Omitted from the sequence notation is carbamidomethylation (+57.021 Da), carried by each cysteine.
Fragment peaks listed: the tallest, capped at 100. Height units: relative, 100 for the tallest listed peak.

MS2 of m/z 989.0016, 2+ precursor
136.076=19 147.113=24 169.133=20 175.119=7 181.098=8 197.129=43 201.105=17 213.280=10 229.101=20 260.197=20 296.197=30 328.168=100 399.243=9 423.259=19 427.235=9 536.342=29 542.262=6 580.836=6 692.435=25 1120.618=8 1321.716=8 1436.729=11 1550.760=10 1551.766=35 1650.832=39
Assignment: MPVVDDEADDVVGVLYLK
How sure: confident
Modifications: none; Molecular formula: C88H141N19O30S; Precursor error: +3.7 ppm; Share of listed intensity explained: 77%; Bond coverage: 10 of 17; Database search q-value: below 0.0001; Precursor neutral mass: 1975.989 Da
Annotated peaks: b3 = 328.168 | internal PV = 197.129 | internal PVV = 296.197 | y4 = 536.342 | y6 = 692.435 | y1 = 147.113 | y2 = 260.197 | b2 = 229.101 | internal PV-CO = 169.133 | immonium Y = 136.076 | y3 = 423.259 | a2 = 201.105 | y14 = 1550.760 | b4 = 427.235 | a4 = 399.243 | y10 = 1120.618 | b5 = 542.262

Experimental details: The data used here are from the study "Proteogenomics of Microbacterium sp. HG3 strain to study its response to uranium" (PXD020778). Organism: Microbacterium sp. Proteolysis: trypsin. Spectra were acquired on Q Exactive HF.